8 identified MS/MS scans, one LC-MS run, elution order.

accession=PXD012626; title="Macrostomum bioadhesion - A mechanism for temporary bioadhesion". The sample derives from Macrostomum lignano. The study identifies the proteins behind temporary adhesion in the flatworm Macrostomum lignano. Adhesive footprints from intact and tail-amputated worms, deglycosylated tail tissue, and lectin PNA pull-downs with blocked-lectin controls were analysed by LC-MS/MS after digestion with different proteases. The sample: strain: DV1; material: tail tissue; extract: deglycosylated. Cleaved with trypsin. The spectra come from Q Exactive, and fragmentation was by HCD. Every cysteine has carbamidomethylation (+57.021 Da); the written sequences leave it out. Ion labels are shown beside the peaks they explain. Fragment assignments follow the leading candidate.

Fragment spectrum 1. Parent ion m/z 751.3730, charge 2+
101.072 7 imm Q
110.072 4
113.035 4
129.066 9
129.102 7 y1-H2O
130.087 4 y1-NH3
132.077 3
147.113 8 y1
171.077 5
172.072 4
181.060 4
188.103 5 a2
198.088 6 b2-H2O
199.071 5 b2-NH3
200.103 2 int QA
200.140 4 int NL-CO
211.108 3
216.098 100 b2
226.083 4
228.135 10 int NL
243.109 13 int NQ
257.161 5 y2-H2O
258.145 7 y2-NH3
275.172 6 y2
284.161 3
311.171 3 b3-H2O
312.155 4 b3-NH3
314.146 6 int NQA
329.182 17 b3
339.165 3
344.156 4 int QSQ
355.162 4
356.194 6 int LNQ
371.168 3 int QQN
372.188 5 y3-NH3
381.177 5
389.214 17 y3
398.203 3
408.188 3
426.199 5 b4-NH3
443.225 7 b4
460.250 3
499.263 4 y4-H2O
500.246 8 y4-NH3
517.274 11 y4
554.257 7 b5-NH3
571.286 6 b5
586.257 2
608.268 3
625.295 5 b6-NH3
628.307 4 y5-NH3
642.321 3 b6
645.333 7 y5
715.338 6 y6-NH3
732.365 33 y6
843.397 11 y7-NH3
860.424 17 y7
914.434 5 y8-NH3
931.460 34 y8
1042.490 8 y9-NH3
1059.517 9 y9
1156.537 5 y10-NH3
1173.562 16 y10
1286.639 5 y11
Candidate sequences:
1. TNLNQAQSQQNQK: 0.99
Modifications: none
Error: +2.2 ppm
Share of listed intensity explained: 87%

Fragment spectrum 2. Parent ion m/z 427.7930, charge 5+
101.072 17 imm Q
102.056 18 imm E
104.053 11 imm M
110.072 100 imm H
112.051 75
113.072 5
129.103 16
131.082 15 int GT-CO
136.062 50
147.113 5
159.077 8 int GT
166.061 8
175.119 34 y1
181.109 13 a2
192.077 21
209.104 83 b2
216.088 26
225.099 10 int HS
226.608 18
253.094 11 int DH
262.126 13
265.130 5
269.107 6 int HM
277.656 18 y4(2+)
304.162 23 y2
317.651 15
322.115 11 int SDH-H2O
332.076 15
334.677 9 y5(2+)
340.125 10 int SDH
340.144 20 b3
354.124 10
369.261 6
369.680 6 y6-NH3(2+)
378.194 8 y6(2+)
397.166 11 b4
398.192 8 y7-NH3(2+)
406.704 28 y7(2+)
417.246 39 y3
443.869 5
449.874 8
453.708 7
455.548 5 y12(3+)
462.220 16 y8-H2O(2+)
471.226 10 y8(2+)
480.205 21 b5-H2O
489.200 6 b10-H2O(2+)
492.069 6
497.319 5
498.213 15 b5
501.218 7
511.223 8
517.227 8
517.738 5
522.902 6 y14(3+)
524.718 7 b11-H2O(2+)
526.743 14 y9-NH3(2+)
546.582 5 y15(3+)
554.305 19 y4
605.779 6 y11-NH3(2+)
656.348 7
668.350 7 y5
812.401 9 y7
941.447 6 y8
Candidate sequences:
1. AHMGTASDHSAQEGSNHLER: 0.99
Modifications: none
Error: +1.9 ppm
Share of listed intensity explained: 65%

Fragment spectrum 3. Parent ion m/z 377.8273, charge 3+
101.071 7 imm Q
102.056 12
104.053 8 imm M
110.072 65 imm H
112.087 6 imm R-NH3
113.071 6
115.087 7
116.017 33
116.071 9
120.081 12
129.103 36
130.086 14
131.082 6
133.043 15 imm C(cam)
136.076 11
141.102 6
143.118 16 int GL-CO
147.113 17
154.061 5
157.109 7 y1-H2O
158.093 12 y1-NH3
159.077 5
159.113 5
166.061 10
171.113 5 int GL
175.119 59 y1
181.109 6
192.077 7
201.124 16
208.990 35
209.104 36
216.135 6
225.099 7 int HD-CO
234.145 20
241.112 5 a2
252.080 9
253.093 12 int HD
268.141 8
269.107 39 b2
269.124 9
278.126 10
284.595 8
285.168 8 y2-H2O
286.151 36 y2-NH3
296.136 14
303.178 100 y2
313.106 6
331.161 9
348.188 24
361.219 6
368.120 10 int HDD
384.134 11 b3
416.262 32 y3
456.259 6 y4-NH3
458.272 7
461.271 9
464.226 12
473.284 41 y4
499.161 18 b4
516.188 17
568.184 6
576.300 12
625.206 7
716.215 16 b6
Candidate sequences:
1. MHDDCGLQR: 0.99
Modifications: only the fixed ones
Error: +0.3 ppm
Share of listed intensity explained: 52%

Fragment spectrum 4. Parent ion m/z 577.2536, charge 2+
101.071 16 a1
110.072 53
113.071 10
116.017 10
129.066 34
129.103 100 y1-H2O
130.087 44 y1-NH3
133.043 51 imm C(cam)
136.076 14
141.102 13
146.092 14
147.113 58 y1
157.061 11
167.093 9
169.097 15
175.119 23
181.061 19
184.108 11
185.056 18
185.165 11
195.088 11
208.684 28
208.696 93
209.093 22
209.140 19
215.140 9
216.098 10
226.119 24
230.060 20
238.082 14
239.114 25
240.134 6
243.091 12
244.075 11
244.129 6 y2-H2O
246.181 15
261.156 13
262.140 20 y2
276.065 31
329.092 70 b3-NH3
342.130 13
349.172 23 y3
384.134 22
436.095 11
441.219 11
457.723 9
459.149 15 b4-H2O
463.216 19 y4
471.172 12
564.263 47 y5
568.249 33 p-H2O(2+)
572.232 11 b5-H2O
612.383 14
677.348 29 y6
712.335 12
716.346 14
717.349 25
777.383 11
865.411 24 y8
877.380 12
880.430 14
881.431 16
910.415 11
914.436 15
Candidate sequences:
1. QCGMITNSDK: 0.99
Modifications: only the fixed ones
Error: +2.0 ppm
Share of listed intensity explained: 40%

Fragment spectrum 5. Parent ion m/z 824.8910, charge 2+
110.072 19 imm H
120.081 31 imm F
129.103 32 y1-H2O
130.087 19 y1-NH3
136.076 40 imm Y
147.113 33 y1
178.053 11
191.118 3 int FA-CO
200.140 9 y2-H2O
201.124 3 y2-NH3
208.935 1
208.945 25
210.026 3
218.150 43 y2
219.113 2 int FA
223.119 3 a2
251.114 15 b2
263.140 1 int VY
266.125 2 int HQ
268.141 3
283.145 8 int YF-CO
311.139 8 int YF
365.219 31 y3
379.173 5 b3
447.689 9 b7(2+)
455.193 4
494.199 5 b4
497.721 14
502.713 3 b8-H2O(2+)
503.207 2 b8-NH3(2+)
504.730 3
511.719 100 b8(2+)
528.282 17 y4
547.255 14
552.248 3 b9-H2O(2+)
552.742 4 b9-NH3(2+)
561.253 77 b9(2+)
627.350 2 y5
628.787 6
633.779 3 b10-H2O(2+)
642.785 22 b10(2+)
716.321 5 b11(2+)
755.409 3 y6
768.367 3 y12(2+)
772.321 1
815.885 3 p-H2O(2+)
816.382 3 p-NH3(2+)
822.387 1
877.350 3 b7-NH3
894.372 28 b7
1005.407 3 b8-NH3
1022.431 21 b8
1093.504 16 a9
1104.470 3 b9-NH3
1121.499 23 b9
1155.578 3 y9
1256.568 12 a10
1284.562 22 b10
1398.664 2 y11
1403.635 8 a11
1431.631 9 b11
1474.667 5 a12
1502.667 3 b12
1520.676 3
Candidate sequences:
1. [Acetyl]-AHQDREDQVYFAK: 0.99
Modifications: acetylation on the N-terminus
Error: +2.0 ppm
Share of listed intensity explained: 89%
Protein: Uncharacterized protein (BOX15_Mlig021321g1, A0A267E929)
Protein's organism: Macrostomum lignano

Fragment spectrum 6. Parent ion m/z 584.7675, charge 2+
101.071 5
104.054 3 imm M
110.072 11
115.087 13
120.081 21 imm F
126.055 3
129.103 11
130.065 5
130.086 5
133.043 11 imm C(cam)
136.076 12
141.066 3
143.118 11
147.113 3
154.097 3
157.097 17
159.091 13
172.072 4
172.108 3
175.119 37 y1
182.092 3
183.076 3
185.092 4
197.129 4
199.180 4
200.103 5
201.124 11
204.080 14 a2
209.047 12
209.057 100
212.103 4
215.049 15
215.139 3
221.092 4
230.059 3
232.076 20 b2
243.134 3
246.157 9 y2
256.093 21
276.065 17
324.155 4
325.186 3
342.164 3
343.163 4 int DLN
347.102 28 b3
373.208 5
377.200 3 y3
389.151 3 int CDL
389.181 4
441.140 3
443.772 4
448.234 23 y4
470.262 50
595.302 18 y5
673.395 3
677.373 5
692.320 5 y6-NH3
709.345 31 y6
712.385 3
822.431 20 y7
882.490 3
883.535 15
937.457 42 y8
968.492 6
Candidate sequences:
1. ACDLNFAMAR: 0.99
Modifications: only the fixed ones
Error: +3.4 ppm
Share of listed intensity explained: 39%

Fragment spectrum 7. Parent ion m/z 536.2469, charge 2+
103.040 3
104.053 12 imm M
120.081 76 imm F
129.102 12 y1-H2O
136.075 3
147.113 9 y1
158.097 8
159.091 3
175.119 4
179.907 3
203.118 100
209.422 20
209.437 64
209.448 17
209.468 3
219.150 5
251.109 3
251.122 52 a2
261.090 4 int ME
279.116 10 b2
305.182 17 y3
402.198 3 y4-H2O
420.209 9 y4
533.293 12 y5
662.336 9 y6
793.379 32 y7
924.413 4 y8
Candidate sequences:
1. FMMELDGTK: 0.99
Modifications: none
Error: +1.5 ppm
Share of listed intensity explained: 52%

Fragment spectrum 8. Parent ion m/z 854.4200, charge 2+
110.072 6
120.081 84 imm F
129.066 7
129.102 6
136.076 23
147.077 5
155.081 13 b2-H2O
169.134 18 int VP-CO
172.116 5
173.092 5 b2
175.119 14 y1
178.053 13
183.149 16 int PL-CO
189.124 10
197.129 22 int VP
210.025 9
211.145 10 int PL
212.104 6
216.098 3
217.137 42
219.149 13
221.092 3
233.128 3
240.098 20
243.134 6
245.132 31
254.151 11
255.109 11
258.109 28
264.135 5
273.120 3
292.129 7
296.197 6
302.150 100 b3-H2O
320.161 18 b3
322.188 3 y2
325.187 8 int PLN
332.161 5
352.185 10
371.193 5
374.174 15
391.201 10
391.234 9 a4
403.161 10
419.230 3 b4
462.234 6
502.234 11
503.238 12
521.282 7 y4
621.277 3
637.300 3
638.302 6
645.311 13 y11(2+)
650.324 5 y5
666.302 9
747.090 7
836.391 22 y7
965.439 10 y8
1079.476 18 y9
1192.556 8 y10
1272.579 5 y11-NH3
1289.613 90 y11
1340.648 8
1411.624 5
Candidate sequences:
1. ATFVPLNEGEEAQFR: 0.99
Modifications: none
Error: -0.6 ppm
Share of listed intensity explained: 55%